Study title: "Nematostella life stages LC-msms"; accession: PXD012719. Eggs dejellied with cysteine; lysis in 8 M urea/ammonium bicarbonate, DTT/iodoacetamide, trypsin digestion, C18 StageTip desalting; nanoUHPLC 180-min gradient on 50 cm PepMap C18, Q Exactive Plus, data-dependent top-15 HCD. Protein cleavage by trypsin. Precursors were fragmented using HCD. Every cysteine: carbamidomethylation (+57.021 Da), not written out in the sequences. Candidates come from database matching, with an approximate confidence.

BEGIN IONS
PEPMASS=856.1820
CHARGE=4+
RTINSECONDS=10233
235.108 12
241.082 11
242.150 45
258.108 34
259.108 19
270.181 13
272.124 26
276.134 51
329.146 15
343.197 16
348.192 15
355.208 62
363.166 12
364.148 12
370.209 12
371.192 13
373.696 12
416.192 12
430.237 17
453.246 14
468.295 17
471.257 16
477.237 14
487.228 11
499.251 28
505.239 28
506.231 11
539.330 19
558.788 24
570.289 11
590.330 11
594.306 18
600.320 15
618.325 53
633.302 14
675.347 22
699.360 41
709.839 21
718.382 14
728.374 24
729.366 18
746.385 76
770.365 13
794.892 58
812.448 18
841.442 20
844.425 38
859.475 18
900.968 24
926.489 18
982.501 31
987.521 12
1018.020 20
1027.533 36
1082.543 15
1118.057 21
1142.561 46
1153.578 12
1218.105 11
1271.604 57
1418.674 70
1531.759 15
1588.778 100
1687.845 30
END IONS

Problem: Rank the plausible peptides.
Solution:
1. FQSAAIGALQEAAEAYLVGLFEDTNLCAIHAK - very high, 99%

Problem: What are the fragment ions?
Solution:
1588.778: y14
746.385: b8
1418.674: y12
355.208: y3
794.892: y14²⁺
1271.604: y11
618.325: b6
276.134: b2
1142.561: y10
242.150: internal LQ
699.360: y6
844.425: y15²⁺
1027.533: y9
258.108: internal QE
982.501: y17²⁺
1687.845: y15
505.239: b5
272.124: internal EAA
728.374: b8-H2O
900.968: y16²⁺
675.347: b7
709.839: y12²⁺
1118.057: y20²⁺
1018.020: y18²⁺
539.330: y5
259.108: b2-NH3
926.489: y8
859.475: b9
812.448: y7
468.295: y4
343.197: internal SAAI
1531.759: y13
329.146: internal QEA
348.192: internal AYL
1082.543: y19²⁺
477.237: internal EAYL
371.192: internal LQE
270.181: internal LVG
363.166: b3
235.108: internal AY
1153.578: y21²⁺
370.209: internal GALQ
364.148: internal EAY
987.521: b10
416.192: b4-H2O
487.228: b5-H2O
1218.105: y22²⁺
590.330: a6